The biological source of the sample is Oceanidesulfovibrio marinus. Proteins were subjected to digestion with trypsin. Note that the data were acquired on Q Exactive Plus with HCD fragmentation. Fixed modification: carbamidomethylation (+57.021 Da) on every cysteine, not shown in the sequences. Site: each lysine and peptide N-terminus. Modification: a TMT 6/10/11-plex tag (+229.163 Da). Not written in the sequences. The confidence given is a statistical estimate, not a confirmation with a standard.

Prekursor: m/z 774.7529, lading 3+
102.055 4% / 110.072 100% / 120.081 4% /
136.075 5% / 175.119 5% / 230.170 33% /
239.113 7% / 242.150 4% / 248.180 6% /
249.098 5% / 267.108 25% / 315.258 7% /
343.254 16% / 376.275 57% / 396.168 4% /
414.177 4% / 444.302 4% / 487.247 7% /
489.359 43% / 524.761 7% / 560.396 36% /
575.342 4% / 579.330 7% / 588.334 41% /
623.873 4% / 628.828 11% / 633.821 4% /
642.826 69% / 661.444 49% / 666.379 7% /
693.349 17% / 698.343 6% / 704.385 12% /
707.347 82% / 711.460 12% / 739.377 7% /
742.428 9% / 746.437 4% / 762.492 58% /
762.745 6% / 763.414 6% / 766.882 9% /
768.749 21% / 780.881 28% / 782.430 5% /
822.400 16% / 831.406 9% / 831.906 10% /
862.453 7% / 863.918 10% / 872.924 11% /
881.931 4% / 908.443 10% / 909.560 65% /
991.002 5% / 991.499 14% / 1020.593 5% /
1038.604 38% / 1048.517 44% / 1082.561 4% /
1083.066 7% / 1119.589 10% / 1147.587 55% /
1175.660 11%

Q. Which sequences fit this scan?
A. ITMEASEGVHEFTTALK
Match probability: 99%

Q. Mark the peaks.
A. 102.055 = Imm-E; 110.072 = Imm-H; 120.081 = Imm-F; 230.170 = intact tag; 239.113 = internal HE-CO; 249.098 = internal HE-H2O; 267.108 = internal HE; 315.258 = a1; 343.254 = b1; 376.275 = y1; 396.168 = internal HEF-H2O; 414.177 = internal HEF; 444.302 = b2; 489.359 = y2; 560.396 = y3; 575.342 = b3; 579.330 = y8-H2O²⁺; 588.334 = y8²⁺; 633.821 = b10-H2O²⁺; 642.826 = b10²⁺; 661.444 = y4; 666.379 = y10²⁺; 698.343 = b11-H2O²⁺; 704.385 = b4; 707.347 = b11²⁺; 762.492 = y5; 768.749 = parent-H2O³⁺; 780.881 = b12²⁺; 822.400 = b13-H2O²⁺; 831.406 = b13²⁺; 831.906 = b13²⁺ isotope; 862.453 = b6; 872.924 = b14-H2O²⁺; 881.931 = b14²⁺; 908.443 = b15-H2O²⁺; 909.560 = y6; 991.499 = b7; 1020.593 = y7-H2O; 1038.604 = y7; 1048.517 = b8; 1119.589 = a9; 1147.587 = b9; 1175.660 = y8

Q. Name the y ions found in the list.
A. y1, y2, y3, y4, y5, y6, y7, y8 and y10.

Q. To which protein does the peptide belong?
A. HAMP domain-containing protein (E8L03_16170, A0ABX6NJH4), residues 678 to 694 (shared; other genes: 1).